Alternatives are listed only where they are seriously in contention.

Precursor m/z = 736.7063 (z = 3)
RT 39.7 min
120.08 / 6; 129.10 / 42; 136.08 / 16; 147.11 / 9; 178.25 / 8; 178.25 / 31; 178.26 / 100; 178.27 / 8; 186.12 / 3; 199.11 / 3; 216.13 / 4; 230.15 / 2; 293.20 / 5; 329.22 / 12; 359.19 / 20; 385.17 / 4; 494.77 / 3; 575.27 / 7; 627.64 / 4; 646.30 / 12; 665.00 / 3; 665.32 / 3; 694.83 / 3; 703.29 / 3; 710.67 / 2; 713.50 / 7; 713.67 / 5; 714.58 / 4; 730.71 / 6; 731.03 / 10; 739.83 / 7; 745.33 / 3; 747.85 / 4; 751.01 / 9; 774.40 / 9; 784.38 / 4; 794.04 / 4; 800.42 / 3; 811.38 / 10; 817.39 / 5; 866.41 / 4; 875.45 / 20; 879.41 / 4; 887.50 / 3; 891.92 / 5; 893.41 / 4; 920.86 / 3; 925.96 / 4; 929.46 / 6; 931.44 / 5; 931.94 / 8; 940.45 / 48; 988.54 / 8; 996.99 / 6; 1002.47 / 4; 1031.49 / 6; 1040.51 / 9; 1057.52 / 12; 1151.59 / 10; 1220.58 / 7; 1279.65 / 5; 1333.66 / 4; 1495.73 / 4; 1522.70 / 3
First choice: KSLPSEASEQYLTKASEPDK (99%)
Molecular formula: C95H154N24O36
Calculated monoisotopic mass: 2207.0958 Da
Intensity explained: 55%
Backbone bonds with an ion: 15 of 19
Source protein: Neuronal cell adhesion molecule (NRCAM, Q92823)
Residues: 729-748
Species: Homo sapiens
Precursor neutral mass: 2207.097 Da
Order not fixed by the main ion series: S5-A7, S16-E17, P18-D19
Explained peaks: y_17++ (940.45), y_1-H2O (129.10), y_3 (359.19), y_8 (875.45), imm Y (136.08), b_10 (1057.52), y_6 (646.30), b_3 (329.22), precursor-NH3+++ (731.03), y_10 (1151.59), y_19++ (1040.51), y_7 (774.40), y_1 (147.11), y_17-NH3++ (931.94), y_9 (988.54), y_5 (575.27), b_11 (1220.58), precursor-H2O+++ (730.71), b_19++ (1031.49), b_9 (929.46), y_18++ (996.99), y_17-H2O++ (931.44), y_16++ (891.92), y_11 (1279.65), internal PSEA (385.17), b_2 (216.13), b_12 (1333.66), y_13 (1495.73), b_2-NH3 (199.11), y_18+++ (665.00), b_8 (800.42), y_9++ (494.77), internal TK (230.15)

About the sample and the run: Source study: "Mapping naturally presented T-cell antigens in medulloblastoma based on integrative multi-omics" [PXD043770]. Sample from Homo sapiens. Sample details: material: brain tumor tissue; clinical group: medulloblastoma; extract: HLA class II immunoprecipitation (Tü39 and L243). Keep in mind that nobody digested this sample with a protease before measuring it. The mass spectrometer used was Orbitrap Fusion Lumos, with HCD as the fragmentation method.